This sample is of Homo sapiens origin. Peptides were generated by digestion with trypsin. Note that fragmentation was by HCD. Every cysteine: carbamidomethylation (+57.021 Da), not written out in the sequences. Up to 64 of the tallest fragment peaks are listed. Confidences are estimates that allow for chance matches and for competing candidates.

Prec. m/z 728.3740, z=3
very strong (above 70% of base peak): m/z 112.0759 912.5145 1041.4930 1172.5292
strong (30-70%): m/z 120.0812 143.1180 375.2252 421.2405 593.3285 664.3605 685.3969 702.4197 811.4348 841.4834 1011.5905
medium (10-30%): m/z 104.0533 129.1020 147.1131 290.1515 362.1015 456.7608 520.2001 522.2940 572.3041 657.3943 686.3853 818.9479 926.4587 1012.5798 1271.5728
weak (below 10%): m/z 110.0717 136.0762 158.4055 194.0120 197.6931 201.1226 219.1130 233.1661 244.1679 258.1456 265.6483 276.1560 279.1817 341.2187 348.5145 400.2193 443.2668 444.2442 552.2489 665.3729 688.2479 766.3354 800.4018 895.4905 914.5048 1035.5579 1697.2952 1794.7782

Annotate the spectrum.
y1 +K 147.11
y2 +E 276.16
y3 +V 375.23
y4 +F 522.29
y5 +A 593.33
y6 +A 664.36
y7 +F 811.43
y8 +D 926.46
y9 +D 1041.49
y10 +M 1172.53
y11 +V 1271.57
b7 841.48
b7^2 421.24
b8 +A 912.51
b8^2 456.76
b9 +V 1011.59
y1-18 129.10
y2-18 258.15
b8-17 895.49
int(FA) 219.11
int(FAA) 290.15
int(MDD) 362.10
immonium M 104.05
immonium F 120.08

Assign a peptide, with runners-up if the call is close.
[Acetyl]-ATKEQLKAVMDDFAAFVEK (highly likely, 90%) or ATKEQLK[Acetyl]AVMDDFAAFVEK (less likely, 5%)
These differ only in where the modification sits.

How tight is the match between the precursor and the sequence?
The expected m/z is 728.3733, making the error +1.0 ppm.

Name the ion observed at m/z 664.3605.
The ion y6 gives the peak at m/z 664.3605; it corresponds to the last 6 residues (AAFVEK), charge 1+.